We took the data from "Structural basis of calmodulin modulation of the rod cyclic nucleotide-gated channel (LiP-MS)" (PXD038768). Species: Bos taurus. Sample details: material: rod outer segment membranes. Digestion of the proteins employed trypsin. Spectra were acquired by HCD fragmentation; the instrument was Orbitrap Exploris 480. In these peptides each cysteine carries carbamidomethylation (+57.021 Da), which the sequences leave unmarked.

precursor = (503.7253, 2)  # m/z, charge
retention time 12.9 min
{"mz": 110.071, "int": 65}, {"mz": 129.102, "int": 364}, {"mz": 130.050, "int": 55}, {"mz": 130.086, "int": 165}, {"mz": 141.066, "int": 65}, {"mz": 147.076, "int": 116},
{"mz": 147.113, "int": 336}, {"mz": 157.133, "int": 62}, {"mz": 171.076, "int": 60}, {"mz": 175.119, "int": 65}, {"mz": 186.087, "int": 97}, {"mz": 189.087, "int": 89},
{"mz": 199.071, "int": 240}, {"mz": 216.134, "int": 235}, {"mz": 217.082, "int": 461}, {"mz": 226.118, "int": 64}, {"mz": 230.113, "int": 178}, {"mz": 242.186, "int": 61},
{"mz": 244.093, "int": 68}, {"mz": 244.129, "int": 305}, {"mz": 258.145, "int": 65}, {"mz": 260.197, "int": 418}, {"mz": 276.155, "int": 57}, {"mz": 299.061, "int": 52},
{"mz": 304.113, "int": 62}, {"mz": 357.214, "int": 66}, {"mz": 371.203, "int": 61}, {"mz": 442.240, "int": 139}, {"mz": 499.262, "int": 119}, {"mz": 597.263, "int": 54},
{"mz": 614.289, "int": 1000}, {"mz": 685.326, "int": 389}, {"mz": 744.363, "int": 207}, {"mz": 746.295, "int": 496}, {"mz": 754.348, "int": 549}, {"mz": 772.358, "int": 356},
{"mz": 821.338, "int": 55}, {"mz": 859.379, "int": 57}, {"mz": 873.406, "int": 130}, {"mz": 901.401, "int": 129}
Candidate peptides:
1. RDVAGDASES [confident]
Mods: none
Formula: C38H63N13O19
Calculated monoisotopic mass: 1005.4363 Da
Mass error: -0.3 ppm
Share of listed intensity explained: 49%
Backbone bonds with an ion: 7 of 9
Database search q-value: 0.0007
Measured neutral mass: 1005.436 Da
Cleavage: one end was not made by the enzyme
Residues the ladder does not order: R1-V3
Explained peaks: 217.082 = y2-H2O, 244.093 = internal AGD, 304.113 = y3-H2O, 371.203 = b3, 442.240 = b4, 499.262 = b5, 597.263 = b6-NH3, 614.289 = b6, 685.326 = b7, 744.363 = a8, 754.348 = b8-H2O, 772.358 = b8, 873.406 = a9, 901.401 = b9